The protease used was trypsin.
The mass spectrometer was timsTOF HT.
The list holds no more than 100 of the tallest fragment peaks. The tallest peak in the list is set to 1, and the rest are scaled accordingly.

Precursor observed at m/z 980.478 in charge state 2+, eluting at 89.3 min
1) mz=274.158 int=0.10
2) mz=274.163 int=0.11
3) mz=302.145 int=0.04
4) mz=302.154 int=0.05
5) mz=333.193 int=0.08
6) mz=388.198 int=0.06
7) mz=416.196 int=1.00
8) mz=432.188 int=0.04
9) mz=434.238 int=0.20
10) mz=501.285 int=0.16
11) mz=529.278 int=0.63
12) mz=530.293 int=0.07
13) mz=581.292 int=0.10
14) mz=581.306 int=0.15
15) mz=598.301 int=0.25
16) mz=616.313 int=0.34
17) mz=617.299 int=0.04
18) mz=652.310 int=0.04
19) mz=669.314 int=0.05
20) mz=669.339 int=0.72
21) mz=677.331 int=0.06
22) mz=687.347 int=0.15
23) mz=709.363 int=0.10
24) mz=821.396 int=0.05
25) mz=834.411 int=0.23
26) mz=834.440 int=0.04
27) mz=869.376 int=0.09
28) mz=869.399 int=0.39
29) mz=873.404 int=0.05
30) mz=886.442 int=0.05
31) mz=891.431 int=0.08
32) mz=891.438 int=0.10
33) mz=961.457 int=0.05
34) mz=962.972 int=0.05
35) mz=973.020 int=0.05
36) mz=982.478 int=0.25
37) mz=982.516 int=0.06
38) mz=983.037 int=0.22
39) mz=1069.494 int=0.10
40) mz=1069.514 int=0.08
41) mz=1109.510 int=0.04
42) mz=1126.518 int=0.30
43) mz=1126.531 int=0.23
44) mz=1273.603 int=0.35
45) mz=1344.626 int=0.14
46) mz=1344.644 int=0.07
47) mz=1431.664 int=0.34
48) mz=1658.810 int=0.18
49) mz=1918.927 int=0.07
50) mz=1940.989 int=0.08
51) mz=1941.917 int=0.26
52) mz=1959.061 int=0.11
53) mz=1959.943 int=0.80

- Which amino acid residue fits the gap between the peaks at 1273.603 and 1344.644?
  Peak-to-peak difference 71.041; matches alanine (A), residue mass 71.037.

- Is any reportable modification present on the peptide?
  Yes, report carbamidomethylation on the N-terminus and carbamidomethylation on C11.

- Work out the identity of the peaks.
  333.19 y3; 434.24 y4; 581.31 y5; 709.36 y6; 869.40 y7; 982.48 y8; 1069.51 y9; 1126.53 y10; 1273.60 y11; 1344.64 y12; 1431.66 y13; 1658.81 y15; 886.44 y16++; 302.15 b2; 416.20 b3; 529.28 b4; 616.31 b5; 687.35 b6; 834.41 b7; 891.44 b8; 1109.51 y10-NH3; 821.40 y15-NH3++; 598.30 b5-H2O; 669.34 b6-H2O; 961.46 b9-NH3; 274.16 a2; 388.20 a3; 501.29 a4; 1959.94 p

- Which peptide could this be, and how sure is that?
  [+57.0215]-MINISAFGSIC[+57.0215]QFTASR (prob. 0.85)

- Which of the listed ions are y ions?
  y3, y4, y5, y6, y7, y8, y9, y10, y11, y12, y13, y15 and y16.

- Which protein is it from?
  Tail fiber protein (A0A6M4B9N9, Pseudomonas phage), residues 1 to 17.

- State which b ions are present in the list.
  b2, b3, b4, b5, b6, b7 and b8.

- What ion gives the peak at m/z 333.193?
  What appears at m/z 333.193 is y3, namely the last 3 residues (ASR), charge 1+.